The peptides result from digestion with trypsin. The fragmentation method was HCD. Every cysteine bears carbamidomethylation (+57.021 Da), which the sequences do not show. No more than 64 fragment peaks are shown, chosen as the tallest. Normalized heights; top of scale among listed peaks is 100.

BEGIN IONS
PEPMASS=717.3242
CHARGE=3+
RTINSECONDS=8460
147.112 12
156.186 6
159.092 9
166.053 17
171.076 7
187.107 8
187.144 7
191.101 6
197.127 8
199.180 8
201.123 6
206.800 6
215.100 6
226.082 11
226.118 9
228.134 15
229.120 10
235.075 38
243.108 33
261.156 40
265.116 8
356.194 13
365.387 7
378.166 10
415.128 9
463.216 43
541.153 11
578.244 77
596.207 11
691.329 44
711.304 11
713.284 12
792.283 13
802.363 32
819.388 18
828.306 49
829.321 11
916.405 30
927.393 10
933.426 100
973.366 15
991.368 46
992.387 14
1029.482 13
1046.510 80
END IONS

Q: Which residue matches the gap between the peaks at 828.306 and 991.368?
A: Observed 163.062, residue mass 163.063, matched to tyrosine (Y).

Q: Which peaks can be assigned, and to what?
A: 147.112 -> y1 +K, 261.156 -> y2 +N, 463.216 -> y4 +SD, 578.244 -> y5 +D, 691.329 -> y6 +I, 819.388 -> y7 +Q, 933.426 -> y8 +N, 1046.510 -> y9 +I, 713.284 -> b6, 828.306 -> b7 +D, 991.368 -> b8 +Y, 802.363 -> y7-NH3, 916.405 -> y8-NH3, 1029.482 -> y9-NH3, 596.207 -> b5-H2O, 973.366 -> b8-H2O, 235.075 -> a2, 201.123 -> internal-ID-CO, 228.134 -> internal-IN, 229.120 -> internal-ID, 243.108 -> internal-NQ, 265.116 -> internal-TY, 356.194 -> internal-INQ, 378.166 -> internal-YVD

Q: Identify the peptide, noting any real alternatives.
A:
* N[Deamidated]M[Oxidation]STYVDYIINQIDSDNK	0.95